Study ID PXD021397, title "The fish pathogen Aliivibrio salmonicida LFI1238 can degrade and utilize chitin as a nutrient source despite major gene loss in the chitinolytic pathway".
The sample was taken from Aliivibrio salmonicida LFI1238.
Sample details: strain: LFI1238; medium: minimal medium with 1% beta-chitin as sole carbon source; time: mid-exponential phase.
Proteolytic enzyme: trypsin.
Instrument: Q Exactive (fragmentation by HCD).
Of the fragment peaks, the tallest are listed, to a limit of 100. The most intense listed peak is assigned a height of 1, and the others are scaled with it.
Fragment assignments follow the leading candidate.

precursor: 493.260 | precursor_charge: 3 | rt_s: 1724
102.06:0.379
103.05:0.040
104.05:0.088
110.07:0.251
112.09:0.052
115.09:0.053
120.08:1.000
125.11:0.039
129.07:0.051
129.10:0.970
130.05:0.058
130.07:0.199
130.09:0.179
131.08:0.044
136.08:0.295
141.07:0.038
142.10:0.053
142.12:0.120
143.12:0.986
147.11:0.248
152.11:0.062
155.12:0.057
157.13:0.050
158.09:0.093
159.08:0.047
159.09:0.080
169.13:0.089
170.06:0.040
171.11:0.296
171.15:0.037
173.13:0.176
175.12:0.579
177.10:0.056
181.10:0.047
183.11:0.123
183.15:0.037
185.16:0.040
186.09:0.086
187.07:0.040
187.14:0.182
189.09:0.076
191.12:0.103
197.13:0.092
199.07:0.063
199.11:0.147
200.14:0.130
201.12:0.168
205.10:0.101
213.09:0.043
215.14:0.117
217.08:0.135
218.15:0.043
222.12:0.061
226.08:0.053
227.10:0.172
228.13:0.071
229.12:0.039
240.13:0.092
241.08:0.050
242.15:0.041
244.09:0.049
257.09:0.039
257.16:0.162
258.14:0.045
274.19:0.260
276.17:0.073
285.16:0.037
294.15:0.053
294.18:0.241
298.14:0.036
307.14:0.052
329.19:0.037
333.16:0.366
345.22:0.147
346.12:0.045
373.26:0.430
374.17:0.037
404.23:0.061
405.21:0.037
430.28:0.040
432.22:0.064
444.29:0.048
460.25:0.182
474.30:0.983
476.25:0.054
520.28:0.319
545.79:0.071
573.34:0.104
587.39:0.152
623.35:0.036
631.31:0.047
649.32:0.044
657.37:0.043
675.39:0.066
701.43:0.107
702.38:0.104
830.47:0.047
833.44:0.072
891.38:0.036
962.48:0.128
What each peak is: immonium F at 120.08, y4 at 474.30, y1 at 175.12, y3 at 373.26, immonium E at 102.06, b3 at 333.16, y2 at 274.19, y2-NH3 at 257.16, y5 at 587.39, y6 at 701.43, b2 at 205.10, y1-NH3 at 158.09, b4 at 432.22, a4 at 404.23, a2 at 177.10, immonium R-NH3 at 112.09, y7 at 830.47, SEE internal at 346.12, GQV internal at 285.16, b8 at 891.38
Interpretation: FGQVSEENITVVR
Assignment confidence: 99%
Modifications: none
Formula: C64H104N18O22
Monoisotopic mass: 1476.7573 Da
Intensity explained: 36%
Bonds covered: 10 of 12
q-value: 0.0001
Taxon: Aliivibrio salmonicida
Order not shown by the fragments: F1-G2, S5-E6